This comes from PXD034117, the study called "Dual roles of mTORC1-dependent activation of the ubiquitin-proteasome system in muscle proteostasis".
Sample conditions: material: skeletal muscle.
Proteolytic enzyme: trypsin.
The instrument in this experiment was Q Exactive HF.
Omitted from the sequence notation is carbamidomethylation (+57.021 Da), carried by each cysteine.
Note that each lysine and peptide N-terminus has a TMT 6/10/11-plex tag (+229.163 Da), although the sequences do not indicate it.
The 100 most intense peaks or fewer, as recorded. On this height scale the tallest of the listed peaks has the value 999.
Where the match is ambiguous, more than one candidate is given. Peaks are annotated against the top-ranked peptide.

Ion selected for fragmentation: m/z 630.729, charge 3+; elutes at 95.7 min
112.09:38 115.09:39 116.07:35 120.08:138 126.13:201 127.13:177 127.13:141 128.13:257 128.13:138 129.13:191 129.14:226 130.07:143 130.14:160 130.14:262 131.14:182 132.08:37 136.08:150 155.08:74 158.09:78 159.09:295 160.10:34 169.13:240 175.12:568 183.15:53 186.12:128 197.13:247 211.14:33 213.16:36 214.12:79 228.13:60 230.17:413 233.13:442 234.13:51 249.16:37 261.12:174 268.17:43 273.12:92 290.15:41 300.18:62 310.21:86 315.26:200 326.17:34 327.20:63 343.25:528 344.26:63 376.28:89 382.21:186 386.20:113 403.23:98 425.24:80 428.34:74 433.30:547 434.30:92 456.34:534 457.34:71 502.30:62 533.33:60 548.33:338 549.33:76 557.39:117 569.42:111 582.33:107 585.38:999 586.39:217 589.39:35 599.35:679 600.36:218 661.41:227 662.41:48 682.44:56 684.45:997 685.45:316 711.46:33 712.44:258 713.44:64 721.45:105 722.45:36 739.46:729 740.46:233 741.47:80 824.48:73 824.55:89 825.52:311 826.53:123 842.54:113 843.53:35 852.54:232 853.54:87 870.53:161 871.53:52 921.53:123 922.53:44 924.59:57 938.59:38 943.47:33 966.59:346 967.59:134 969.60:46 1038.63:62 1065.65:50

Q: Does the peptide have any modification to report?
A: No.

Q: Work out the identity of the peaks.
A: 112.09 = Imm-R-NH3, 126.13 = reporter, 127.13 = reporter, 127.13 = reporter, 128.13 = reporter, 128.13 = reporter, 129.13 = reporter, 129.14 = reporter, 130.14 = reporter, 130.14 = reporter, 131.14 = reporter, 155.08 = internal PG, 158.09 = y1-NH3, 169.13 = internal PV-CO, 175.12 = y1, 183.15 = internal IP-CO, 186.12 = internal NV-CO, 197.13 = internal PV, 211.14 = internal IP, 213.16 = internal VL, 214.12 = internal NV, 228.13 = internal LN, 230.17 = whole tag, 268.17 = internal PGL, 273.12 = y2-NH3, 290.15 = y2, 300.18 = y5²⁺, 310.21 = internal IPV, 315.26 = a1, 327.20 = internal LNV, 343.25 = b1, 344.26 = b1 isotope, 382.21 = internal PGLN, 386.20 = y3-NH3, 403.23 = y3, 425.24 = internal PVLD, 428.34 = a2, 456.34 = b2, 457.34 = b2 isotope, 502.30 = y4, 557.39 = a3, 582.33 = y5-NH3, 585.38 = b3, 586.39 = b3 isotope, 599.35 = y5, 600.36 = y5 isotope, 682.44 = b4, 711.46 = a5, 712.44 = y6, 713.44 = y6 isotope, 721.45 = b5-H2O, 722.45 = b5-H2O isotope, 739.46 = b5, 740.46 = b5 isotope, 741.47 = b5 2nd isotope, 824.55 = a6, 825.52 = y7, 826.53 = y7 isotope, 852.54 = b6, 853.54 = b6 isotope, 924.59 = y8, 938.59 = a7, 966.59 = b7, 967.59 = b7 isotope, 1038.63 = y9, 1065.65 = b8

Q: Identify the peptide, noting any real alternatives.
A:
1) ILEPGLNVLIPVLDR, 0.99

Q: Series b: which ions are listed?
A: b1, b2, b3, b4, b5, b6, b7 and b8.

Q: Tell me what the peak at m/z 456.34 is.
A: m/z 456.34 is identified as b2, representing the first 2 residues (IL), charge 1+.